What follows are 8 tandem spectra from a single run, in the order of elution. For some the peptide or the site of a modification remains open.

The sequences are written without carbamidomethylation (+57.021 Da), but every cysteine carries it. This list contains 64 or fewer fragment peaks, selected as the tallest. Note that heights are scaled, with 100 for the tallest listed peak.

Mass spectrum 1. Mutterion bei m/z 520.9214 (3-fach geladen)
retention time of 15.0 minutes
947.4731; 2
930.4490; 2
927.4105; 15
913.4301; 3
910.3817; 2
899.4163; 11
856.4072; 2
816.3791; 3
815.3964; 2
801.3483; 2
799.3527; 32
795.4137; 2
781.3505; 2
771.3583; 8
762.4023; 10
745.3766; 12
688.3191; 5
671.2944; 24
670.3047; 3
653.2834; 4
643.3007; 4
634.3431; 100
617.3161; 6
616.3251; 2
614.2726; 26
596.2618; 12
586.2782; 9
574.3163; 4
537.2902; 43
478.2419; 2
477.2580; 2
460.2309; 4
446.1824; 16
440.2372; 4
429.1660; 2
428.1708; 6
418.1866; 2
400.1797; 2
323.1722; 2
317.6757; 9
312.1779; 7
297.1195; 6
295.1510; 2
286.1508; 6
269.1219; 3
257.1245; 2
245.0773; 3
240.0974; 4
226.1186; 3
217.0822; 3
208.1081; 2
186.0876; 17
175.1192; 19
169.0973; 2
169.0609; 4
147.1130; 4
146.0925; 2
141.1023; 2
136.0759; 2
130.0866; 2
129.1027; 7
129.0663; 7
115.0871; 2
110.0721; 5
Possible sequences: {"ERCPAGQQPPQHR": "99%"}
Peaks accounted for:
110.0721 Imm-H
129.0663 internal AG
141.1023 internal PA-CO
169.0973 internal PA
175.1192 y1
186.0876 internal GQ
226.1186 internal QP
257.1245 internal QQ
269.1219 b2-NH3
286.1508 b2
295.1510 y2-NH3
312.1779 y2
317.6757 y5^2
323.1722 internal QPP
400.1797 b7^2
418.1866 a3
428.1708 b3-H2O
440.2372 y3
446.1824 b3
460.2309 internal PPQH
537.2902 y4
586.2782 a5
596.2618 b5-H2O
614.2726 b5
617.3161 y5-NH3
634.3431 y5
643.3007 a6
653.2834 b6-H2O
671.2944 b6
745.3766 y6-NH3
762.4023 y6
771.3583 a7
799.3527 b7
899.4163 a8
910.3817 b8-NH3
927.4105 b8
930.4490 y8-NH3
947.4731 y8

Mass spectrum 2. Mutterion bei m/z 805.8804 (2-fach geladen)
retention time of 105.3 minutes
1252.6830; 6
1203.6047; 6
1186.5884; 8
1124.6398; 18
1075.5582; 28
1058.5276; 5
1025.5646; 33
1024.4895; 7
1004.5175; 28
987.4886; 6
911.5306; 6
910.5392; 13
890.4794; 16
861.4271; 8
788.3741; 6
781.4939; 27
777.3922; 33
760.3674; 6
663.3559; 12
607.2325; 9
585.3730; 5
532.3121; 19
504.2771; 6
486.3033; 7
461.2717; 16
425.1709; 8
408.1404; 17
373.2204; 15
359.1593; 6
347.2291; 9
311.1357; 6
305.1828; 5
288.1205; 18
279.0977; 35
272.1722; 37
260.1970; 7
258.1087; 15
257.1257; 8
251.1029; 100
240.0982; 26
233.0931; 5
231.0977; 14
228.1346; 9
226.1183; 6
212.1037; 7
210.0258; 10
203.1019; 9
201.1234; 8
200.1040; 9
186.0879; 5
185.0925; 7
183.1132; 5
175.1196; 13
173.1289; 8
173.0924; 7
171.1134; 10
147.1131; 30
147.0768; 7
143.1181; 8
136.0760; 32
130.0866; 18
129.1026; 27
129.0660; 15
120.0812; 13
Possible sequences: {"DYEQANLNMANSIK": "99%"}
Peaks accounted for:
129.1026 y1-H2O
130.0866 y1-NH3
136.0760 Imm-Y
147.1131 y1
173.1289 internal SI-CO
183.1132 internal SI-H2O
186.0879 internal AN
200.1040 internal QA
201.1234 internal SI
228.1346 internal NL
240.0982 internal EQ-H2O
251.1029 a2
258.1087 internal EQ
260.1970 y2
279.0977 b2
347.2291 y3
408.1404 b3
461.2717 y4
532.3121 y5
607.2325 b5
663.3559 y6
760.3674 y7-NH3
777.3922 y7
890.4794 y8
987.4886 y9-NH3
1004.5175 y9
1058.5276 y10-NH3
1075.5582 y10
1186.5884 y11-NH3
1203.6047 y11

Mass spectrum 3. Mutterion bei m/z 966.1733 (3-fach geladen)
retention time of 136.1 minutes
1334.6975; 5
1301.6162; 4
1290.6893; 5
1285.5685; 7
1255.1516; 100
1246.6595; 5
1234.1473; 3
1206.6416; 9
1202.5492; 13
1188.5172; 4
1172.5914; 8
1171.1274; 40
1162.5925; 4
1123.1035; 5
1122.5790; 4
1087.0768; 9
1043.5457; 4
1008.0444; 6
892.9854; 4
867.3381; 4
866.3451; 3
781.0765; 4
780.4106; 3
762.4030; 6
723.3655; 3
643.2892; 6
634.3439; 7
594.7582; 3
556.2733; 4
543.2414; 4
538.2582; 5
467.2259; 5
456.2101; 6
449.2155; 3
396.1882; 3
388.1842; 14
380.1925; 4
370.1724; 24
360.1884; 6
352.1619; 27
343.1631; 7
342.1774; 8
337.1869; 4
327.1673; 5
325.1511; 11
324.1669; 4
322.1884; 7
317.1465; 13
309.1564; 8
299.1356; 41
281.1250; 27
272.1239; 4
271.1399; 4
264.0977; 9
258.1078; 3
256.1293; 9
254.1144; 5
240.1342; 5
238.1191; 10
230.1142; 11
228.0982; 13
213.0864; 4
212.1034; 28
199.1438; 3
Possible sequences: {"ASASAPAPASATEILLTPAREEQPPQHR": "90%"}
Peaks accounted for:
212.1034 b3-H2O
230.1142 b3
238.1191 internal SAP-H2O
240.1342 internal APA
256.1293 internal SAP
258.1078 internal EQ
299.1356 b4-H2O
309.1564 y5-NH3^2
317.1465 b4
327.1673 internal ASAP
337.1869 internal APAP
360.1884 a5
370.1724 b5-H2O
388.1842 b5
467.2259 b6-H2O
538.2582 b7-H2O
556.2733 b7
634.3439 y5
723.3655 y12^2
762.4030 y6
892.9854 y15^2
1008.0444 y17^2
1043.5457 y18^2
1087.0768 y19^2
1122.5790 y20^2
1162.5925 y21-NH3^2
1171.1274 y21^2
1206.6416 y22^2
1246.6595 y23-NH3^2
1255.1516 y23^2
1290.6893 y24^2

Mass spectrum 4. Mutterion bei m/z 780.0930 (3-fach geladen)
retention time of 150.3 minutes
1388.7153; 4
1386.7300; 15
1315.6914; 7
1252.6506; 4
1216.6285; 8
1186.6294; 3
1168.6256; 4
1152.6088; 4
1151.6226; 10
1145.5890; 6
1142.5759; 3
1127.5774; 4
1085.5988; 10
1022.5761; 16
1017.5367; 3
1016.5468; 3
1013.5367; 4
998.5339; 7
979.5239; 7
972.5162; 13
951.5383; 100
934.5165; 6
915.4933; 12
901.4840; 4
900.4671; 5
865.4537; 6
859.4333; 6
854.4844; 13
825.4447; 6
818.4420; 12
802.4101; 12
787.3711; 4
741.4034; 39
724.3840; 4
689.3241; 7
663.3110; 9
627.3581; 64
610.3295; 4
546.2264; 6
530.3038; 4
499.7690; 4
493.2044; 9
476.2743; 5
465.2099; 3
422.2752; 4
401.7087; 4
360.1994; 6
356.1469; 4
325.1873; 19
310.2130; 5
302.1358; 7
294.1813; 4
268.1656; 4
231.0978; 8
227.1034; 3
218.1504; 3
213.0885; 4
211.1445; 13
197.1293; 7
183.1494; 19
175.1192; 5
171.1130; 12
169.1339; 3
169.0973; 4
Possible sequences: {"VAPDEHPILLTEAPLNPKIN(deam)R": "60%", "VAPDEHPILLTEAPLN(deam)PKINR": "25%", "VAPDEHPILLTEAPLNPKINR at M+1": "5%"}
Peaks accounted for for the leading candidate:
171.1130 b2
175.1192 y1
268.1656 b3
302.1358 internal TEA
325.1873 internal PLN
689.3241 internal PDEHPI
859.4333 b8
972.5162 b9
1085.5988 b10
1315.6914 b12
1386.7300 b13

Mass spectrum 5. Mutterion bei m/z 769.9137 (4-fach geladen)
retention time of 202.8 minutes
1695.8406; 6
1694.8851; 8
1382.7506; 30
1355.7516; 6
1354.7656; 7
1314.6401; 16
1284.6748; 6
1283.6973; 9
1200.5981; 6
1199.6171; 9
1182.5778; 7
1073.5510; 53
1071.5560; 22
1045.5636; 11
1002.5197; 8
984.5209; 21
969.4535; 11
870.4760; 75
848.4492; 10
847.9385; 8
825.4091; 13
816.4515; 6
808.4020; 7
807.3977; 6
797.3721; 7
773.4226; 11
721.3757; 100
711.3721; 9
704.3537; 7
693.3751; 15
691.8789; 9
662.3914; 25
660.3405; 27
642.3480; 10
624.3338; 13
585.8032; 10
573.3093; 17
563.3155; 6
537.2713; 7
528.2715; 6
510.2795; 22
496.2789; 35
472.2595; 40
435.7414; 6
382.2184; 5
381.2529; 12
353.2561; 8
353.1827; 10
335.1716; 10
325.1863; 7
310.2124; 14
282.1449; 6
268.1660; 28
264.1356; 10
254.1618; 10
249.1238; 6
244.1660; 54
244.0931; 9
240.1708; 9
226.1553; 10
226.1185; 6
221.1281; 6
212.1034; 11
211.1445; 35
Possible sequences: {"RPQQPNPPSAPLVPGLLDQSNPLSTPMPK": "99%"}
Peaks accounted for:
211.1445 internal PL
212.1034 internal PN
226.1185 internal PQ
226.1553 y2-H2O
244.0931 internal DQ
244.1660 y2
254.1618 b2
264.1356 internal PPS-H2O
268.1660 internal PGL
282.1449 internal PPS
310.2124 internal PLV
325.1863 internal NPL
353.1827 internal PPSA
381.2529 internal APLV
382.2184 b3
435.7414 y8^2
472.2595 y4
496.2789 internal PGLLD
510.2795 b4
528.2715 b10-H2O^2
537.2713 b10^2
573.3093 y5
585.8032 b11^2
624.3338 internal PGLLDQ
642.3480 b12^2
660.3405 y6
691.8789 b13^2
704.3537 b6-NH3
721.3757 b6
773.4226 y7
816.4515 b16-H2O^2
847.9385 y16^2
870.4760 y8
984.5209 y9
1002.5197 b9
1071.5560 y10
1073.5510 b10
1182.5778 y11-NH3
1199.6171 y11
1283.6973 b12
1314.6401 y12
1354.7656 a13
1382.7506 b13
1694.8851 y16

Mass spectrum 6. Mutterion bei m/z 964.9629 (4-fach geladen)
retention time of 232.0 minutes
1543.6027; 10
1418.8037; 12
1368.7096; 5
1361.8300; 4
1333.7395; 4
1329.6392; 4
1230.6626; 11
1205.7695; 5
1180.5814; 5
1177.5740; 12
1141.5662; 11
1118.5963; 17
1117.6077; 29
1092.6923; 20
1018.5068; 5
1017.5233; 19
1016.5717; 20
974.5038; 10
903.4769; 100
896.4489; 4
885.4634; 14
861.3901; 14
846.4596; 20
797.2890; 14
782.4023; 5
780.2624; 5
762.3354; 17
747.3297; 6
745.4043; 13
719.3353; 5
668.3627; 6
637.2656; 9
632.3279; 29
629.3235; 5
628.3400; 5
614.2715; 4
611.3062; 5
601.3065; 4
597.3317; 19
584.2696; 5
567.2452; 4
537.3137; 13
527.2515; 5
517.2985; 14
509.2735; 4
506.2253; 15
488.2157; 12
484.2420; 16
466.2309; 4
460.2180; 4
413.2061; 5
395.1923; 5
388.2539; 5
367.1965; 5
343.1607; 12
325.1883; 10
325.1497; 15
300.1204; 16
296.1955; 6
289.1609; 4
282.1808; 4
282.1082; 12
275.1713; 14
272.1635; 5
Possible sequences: {"EVNYMCPLNSDGYPDSLALANNSTLTIGTIDEIQK": "90%"}
Peaks accounted for:
275.1713 y2
282.1082 internal PDS-H2O
300.1204 internal PDS
325.1497 b3-H2O
325.1883 internal PLN
343.1607 b3
388.2539 y3
413.2061 internal PDSL
484.2420 internal PDSLA
488.2157 b4-H2O
506.2253 b4
517.2985 y4
584.2696 internal PLNSDG
632.3279 y5
637.2656 b5
745.4043 y6
780.2624 b6-NH3
797.2890 b6
846.4596 y7
885.4634 y8-H2O
903.4769 y8
1016.5717 y9
1117.6077 y10
1368.7096 y26^2
1543.6027 b13

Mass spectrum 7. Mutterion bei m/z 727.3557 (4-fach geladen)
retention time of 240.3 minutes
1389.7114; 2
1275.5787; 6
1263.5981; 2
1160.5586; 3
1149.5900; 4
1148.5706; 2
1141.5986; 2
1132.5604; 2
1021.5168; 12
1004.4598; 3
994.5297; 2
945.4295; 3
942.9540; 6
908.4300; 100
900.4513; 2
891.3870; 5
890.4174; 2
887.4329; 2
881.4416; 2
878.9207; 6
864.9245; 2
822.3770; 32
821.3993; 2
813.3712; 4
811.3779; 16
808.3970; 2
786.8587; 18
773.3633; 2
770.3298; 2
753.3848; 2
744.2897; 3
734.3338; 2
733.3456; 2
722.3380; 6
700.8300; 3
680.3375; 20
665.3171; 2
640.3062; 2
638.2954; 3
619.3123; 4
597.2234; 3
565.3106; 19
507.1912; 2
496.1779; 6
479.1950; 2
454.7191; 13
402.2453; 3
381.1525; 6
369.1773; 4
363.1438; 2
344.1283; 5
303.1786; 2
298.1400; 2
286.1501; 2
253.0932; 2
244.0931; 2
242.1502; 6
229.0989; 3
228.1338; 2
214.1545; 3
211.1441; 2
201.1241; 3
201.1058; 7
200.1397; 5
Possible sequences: {"DQHDTFFLRDPAEALQLPMDYVQR at M+1": "90%"}
Peaks accounted for:
200.1397 internal VQ-CO
201.1058 internal PM-CO
211.1441 internal LP
214.1545 internal LQ-CO
228.1338 internal VQ
229.0989 internal PM
242.1502 internal LQ
244.0931 b2
253.0932 internal HD
286.1501 y2-NH3
298.1400 internal PAE
303.1786 y2
344.1283 internal PMD
363.1438 b3-H2O
369.1773 internal PAEA
381.1525 b3
402.2453 y3
454.7191 y7^2
496.1779 b4
507.1912 internal PMDY
565.3106 y4
597.2234 b5
638.2954 b10^2
680.3375 y5
722.3380 b12^2
744.2897 b6
786.8587 b13^2
811.3779 y6
813.3712 b14-H2O^2
822.3770 b14^2
864.9245 y15-NH3^2
878.9207 b15^2
890.4174 y7-H2O
908.4300 y7
942.9540 b16^2
1021.5168 y8
1132.5604 a9
1160.5586 b9
1275.5787 b10

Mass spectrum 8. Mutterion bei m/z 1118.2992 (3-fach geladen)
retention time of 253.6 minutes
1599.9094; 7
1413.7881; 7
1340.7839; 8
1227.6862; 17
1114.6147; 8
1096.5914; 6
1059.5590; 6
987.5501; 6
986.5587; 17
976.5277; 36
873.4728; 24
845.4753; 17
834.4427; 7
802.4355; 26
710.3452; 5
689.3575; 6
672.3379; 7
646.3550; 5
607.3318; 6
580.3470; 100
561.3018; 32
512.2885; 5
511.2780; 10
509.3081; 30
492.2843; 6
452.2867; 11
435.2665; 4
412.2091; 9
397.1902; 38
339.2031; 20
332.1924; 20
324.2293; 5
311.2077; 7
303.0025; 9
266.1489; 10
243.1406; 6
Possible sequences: {"(ac)-QGLLGAPPAMPLLNGPALSTALLQLALQTQGQK": "90%"}
Peaks accounted for:
266.1489 internal APP
324.2293 internal PLL
332.1924 y3
339.2031 internal LGAP
397.1902 internal PPAM
511.2780 b5
561.3018 y5
672.3379 y6-NH3
689.3575 y6
802.4355 y7
873.4728 y8
986.5587 y9
1096.5914 y10-H2O
1114.6147 y10
1227.6862 y11
1340.7839 y12
1599.9094 y15

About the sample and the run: The sample comes from Homo sapiens. Cleavage enzyme: trypsin. For these spectra the fragmentation method was HCD.